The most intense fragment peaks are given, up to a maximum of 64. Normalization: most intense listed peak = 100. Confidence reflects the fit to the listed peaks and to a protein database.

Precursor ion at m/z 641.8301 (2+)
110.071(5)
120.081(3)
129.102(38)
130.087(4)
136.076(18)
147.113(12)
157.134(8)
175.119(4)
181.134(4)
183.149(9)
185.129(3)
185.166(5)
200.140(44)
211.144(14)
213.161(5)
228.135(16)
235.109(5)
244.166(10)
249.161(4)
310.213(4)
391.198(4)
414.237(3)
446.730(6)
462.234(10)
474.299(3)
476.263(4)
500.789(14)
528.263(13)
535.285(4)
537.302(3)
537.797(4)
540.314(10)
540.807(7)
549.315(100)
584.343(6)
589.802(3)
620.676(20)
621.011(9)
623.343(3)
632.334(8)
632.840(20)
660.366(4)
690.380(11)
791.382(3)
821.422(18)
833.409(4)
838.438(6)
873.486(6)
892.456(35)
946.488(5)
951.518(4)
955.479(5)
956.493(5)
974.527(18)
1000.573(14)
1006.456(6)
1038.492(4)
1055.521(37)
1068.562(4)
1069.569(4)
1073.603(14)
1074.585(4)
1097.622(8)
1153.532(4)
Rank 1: NIFAM(ox)SEAQKK (highly likely)
Elemental formula: C55H91N15O18S
Monoisotopic mass: 1281.6387 Da
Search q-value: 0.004
From protein: Glutamine synthetase (glnA, O59648)
Assignments: immonium F at 120.08, y1-H2O at 129.10, y1-NH3 at 130.09, y1 at 147.11, a2 at 200.14, b2 at 228.14, y9^2+ at 528.26, y6 at 690.38, y9-NH3 at 1038.49, y9 at 1055.52

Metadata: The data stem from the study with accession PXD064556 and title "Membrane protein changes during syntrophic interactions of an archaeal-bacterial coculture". The study covers Nitratidesulfovibrio vulgaris str. Hildenborough and Methanococcus maripaludis S2. Sample conditions: treatment: monoculture; material: whole cells; medium: CCMA medium, anaerobic, 37 °C; time: stationary phase. The peptides result from digestion with trypsin. Instrument: Orbitrap Exploris 480; fragmentation: HCD.